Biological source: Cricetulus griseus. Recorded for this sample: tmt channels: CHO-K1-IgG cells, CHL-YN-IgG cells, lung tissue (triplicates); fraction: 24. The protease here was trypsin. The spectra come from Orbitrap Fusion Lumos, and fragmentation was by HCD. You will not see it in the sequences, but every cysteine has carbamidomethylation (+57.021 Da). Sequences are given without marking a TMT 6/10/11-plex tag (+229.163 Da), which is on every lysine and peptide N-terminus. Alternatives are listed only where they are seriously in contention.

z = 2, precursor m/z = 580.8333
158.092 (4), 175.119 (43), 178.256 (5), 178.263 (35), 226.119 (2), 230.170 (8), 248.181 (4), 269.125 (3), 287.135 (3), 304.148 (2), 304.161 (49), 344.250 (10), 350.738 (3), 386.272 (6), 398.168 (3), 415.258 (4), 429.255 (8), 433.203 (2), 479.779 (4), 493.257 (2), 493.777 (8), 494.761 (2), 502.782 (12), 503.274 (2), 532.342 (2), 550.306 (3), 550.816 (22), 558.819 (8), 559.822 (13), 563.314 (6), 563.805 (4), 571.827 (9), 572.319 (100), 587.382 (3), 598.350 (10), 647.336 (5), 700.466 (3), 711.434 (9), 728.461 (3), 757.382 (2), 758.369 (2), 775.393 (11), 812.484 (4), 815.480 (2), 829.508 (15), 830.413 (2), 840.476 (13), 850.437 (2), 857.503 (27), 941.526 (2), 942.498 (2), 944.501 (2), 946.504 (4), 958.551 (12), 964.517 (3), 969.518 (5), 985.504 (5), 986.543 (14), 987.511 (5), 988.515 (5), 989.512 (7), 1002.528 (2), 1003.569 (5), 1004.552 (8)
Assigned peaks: y1 at 175.119, y2 at 304.161, y3 at 433.203, y5 at 647.336, y6 at 775.393, b1 at 386.272, b4 at 728.461, b5 at 857.503, b5++ at 429.255, b6 at 986.543, b6++ at 493.777, y1-NH3 at 158.092, y2-NH3 at 287.135, y6-H2O at 757.382, y6-NH3 at 758.369, b3-NH3 at 598.350, b4-NH3 at 711.434, b5-NH3 at 840.476, b6-NH3 at 969.518, a3 at 587.382, a4 at 700.466, a5 at 829.508, a6 at 958.551, precursor-H2O++ at 571.827, precursor-NH3++ at 572.319, intact tag at 230.170
Best match: RQTIEER
Match confidence: 98%
Other possibilities: none in contention
Mods: only the fixed ones
Chemical formula: C45[13C]4H86N15[15N]O16
Mass error: +0.7 ppm
Explained intensity: 64%
Bonds covered: 5 of 6
Protein: Eukaryotic translation initiation factor 3 subunit A (EIF3A, A0A061IEX0)
Location: 597-603
Organism: Cricetulus griseus
Residues the ladder does not order: T3-I4